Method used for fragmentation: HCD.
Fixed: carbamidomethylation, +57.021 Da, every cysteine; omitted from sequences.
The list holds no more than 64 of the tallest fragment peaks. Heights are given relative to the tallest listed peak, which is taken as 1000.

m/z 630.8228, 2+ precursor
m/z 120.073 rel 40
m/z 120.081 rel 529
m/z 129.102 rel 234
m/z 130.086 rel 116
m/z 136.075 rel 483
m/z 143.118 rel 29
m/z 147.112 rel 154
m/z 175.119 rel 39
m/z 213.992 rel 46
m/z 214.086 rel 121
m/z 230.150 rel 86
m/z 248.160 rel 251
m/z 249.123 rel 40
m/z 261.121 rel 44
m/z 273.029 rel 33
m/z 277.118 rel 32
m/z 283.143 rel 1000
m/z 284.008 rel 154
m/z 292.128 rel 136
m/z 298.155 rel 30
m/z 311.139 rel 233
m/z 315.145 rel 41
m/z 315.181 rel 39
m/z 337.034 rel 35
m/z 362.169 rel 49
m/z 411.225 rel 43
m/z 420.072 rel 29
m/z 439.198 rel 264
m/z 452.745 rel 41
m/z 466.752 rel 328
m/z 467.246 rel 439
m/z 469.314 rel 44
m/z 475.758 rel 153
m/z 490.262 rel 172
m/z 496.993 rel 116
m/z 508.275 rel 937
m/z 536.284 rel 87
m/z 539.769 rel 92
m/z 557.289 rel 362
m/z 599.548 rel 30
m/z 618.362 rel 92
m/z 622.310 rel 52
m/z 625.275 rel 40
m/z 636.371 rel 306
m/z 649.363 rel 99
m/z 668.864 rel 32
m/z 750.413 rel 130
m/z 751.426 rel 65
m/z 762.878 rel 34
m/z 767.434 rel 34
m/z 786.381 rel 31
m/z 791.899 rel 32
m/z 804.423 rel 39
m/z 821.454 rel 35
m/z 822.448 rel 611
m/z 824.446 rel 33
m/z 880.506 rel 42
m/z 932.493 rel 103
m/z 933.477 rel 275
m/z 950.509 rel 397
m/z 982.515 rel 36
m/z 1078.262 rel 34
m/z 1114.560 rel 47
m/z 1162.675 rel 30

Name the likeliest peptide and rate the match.
FYQWKPYTK (almost certain, 99%)

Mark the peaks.
147.112: y1 | 248.160: y2 | 411.225: y3 | 508.275: y4 | 636.371: y5 | 822.448: y6 | 950.509: y7 | 475.758: y7^2 | 557.289: y8^2 | 311.139: b2 | 439.198: b3 | 625.275: b4 | 129.102: y1-H2O | 130.086: y1-NH3 | 230.150: y2-H2O | 490.262: y4-H2O | 618.362: y5-H2O | 932.493: y7-H2O | 933.477: y7-NH3 | 466.752: y7-H2O^2 | 467.246: y7-NH3^2 | 283.143: a2 | 622.310: precursor-NH3^2 | 261.121: int(PY) | 292.128: int(YQ) | 315.145: int(QW) | 315.181: int(WK) | 362.169: int(PYT) | 120.081: immonium F | 136.075: immonium Y